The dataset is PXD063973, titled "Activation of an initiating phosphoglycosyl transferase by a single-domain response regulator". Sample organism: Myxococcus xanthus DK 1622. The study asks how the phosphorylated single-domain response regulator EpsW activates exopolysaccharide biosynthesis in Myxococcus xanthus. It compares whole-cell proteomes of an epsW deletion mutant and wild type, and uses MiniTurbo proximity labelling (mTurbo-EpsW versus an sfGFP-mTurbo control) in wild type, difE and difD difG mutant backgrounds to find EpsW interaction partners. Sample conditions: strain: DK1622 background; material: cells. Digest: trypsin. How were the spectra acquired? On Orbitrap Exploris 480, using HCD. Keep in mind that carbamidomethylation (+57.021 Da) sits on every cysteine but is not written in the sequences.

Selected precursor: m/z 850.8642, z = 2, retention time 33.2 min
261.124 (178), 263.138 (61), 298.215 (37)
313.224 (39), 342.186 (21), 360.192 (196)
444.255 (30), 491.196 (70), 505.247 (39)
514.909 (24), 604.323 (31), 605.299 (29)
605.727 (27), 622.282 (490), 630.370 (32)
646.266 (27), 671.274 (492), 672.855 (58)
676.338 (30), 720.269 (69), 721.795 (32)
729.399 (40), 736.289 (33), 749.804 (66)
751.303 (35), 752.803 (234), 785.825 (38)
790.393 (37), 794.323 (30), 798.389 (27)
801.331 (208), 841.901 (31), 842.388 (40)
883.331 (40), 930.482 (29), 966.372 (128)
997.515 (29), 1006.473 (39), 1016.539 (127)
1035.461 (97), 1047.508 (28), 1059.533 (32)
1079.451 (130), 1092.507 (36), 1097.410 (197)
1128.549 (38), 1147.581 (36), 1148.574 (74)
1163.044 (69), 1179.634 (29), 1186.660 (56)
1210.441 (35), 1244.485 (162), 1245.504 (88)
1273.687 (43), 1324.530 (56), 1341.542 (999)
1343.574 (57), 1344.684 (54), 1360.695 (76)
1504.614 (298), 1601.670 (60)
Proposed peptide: VPYPFMDNDPNEGAI with a sodium ion in place of a proton (+21.982 Da); the site is not settled
Posterior probability: 90%
Taxon: Myxococcus xanthus
Marked peaks: 1341.542 is y(12), 622.282 is y(6), 1504.614 is y(13), 1097.410 is y(10), 360.192 is b(3), 261.124 is internal-PY, 1244.485 is y(11), 1079.451 is b(9), 966.372 is y(9), 491.196 is internal-PFMD, 720.269 is y(7)-NH3, 1601.670 is y(14), 1324.530 is y(12)-NH3, 505.247 is internal-PYPF, 604.323 is b(5), 342.186 is b(3)-H2O